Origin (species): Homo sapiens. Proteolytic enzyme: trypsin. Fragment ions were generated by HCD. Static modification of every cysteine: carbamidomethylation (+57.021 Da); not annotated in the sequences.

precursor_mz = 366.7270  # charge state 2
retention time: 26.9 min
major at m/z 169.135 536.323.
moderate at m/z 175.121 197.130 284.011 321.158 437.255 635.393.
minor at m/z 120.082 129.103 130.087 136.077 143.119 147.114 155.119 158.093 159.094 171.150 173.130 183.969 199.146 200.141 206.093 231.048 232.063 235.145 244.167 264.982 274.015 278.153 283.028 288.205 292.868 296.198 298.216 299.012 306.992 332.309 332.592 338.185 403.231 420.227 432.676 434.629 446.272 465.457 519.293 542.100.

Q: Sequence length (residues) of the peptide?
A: The peptide has 6 residues.

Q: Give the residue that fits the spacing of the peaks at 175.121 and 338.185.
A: The step is 163.064; tyrosine (Y) has residue mass 163.063 and matches it.

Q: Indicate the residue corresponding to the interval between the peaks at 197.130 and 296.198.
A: The gap equals 99.068 and corresponds to valine (V), which has a residue mass of 99.068.

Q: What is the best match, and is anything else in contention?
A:
1) PVVVYR [0.98]

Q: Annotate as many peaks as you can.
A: 136.08 = Imm-Y, 158.09 = y_1-NH3, 169.14 = a_2, 171.15 = internal-VV-CO, 175.12 = y_1, 197.13 = b_2, 199.15 = internal-VV, 296.20 = b_3, 298.22 = internal-VVV, 321.16 = y_2-NH3, 338.19 = y_2, 420.23 = y_3-NH3, 437.26 = y_3, 519.29 = y_4-NH3, 536.32 = y_4, 635.39 = y_5